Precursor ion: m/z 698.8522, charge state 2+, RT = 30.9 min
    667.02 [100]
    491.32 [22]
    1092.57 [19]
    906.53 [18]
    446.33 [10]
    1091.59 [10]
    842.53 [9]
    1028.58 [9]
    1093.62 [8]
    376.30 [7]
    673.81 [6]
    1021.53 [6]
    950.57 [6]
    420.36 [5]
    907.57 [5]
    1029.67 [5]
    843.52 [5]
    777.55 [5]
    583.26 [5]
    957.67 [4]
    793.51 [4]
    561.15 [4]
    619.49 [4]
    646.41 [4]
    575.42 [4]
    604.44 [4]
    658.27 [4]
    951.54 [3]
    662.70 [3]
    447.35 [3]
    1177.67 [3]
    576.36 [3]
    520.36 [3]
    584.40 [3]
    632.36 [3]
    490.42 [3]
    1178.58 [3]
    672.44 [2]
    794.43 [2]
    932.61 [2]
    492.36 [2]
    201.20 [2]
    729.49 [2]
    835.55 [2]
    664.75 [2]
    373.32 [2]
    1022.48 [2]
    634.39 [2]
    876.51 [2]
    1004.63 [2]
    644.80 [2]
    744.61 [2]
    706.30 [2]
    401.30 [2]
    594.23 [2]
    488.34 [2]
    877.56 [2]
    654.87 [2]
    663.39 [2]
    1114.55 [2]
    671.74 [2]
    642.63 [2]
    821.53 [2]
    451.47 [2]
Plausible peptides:
1) [iTRAQ8plex]-ADLSAM[Oxidation]SPER (0.99)
Chemical formula: C50[13C]7H97N16[15N]O21S
Calculated monoisotopic mass: 1395.6971 Da
Error: -5.2 ppm
Matched intensity: 23%
Bond coverage: 6 of 9
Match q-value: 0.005
Protein: Serpin family B member 9 (Serpinb9, A0A8I6A0T8)
Ions assigned:
401.30	y3
488.34	y4
793.51	y7
906.53	y8
1021.53	y9
376.30	b1
491.32	b2
604.44	b3
1093.62	b8
492.36	b2 isotope
794.43	y7 isotope
907.57	y8 isotope
1022.48	y9 isotope

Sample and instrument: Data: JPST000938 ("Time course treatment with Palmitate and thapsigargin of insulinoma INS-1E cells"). The analysed material came from Rattus rattus. Sample details: material: INS-1E insulinoma cells; strain: INS-1E. Proteolysis was carried out with trypsin. MS2 spectra: CID, acquired on LTQ Orbitrap Velos. MS2 resolution: low (0.5 m/z tolerance).